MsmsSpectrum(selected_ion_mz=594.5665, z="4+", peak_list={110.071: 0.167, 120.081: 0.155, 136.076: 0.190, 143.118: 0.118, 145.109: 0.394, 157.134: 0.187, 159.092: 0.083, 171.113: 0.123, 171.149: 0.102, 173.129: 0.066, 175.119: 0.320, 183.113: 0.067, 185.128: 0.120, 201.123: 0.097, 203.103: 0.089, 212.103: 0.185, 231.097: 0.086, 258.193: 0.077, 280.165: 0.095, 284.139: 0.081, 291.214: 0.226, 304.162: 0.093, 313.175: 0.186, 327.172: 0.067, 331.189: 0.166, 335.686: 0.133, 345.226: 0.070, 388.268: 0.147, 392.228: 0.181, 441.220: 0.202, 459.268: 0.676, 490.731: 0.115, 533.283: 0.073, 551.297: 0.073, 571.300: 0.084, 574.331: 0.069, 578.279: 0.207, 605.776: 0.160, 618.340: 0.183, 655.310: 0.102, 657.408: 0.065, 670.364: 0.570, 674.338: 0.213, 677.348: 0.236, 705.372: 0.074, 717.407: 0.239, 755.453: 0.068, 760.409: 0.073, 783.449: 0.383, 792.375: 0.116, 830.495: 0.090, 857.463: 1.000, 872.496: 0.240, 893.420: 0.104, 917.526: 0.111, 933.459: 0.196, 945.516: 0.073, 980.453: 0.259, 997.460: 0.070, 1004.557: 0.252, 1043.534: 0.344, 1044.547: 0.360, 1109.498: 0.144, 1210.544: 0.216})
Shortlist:
  [iTRAQ4plex]-SLNPNLLAVVTESTDVHHER 99%
Theoretical neutral mass: 2374.2363 Da; Precursor mass error: +0.3 ppm; Intensity explained: 40%; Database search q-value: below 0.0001; Protein: ER membrane protein complex subunit 1 (Emc1, Q8C7X2); Species: Mus musculus; Order not fixed by the main ion series: S1-L2, P4-N5, L7-V9
Peak annotations: {"110.071": "imm H", "145.109": "whole tag", "175.119": "y1+", "304.162": "y2+", "345.226": "b2+", "441.220": "y3+", "459.268": "b3+", "490.731": "y8++", "578.279": "y4+", "605.776": "y10++", "655.310": "y11++", "670.364": "b5+", "677.348": "y5+", "755.453": "a6+", "783.449": "b6+", "792.375": "y6+", "893.420": "y7+", "980.453": "y8+", "1109.498": "y9+", "1210.544": "y10+"}

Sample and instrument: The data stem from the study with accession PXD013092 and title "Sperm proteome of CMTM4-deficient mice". The sample was sourced from Mus musculus. The sample: material: sperm; itraq mix: Cmtm4 knockout and wild type. Cleavage enzyme: trypsin. The data come from Q Exactive.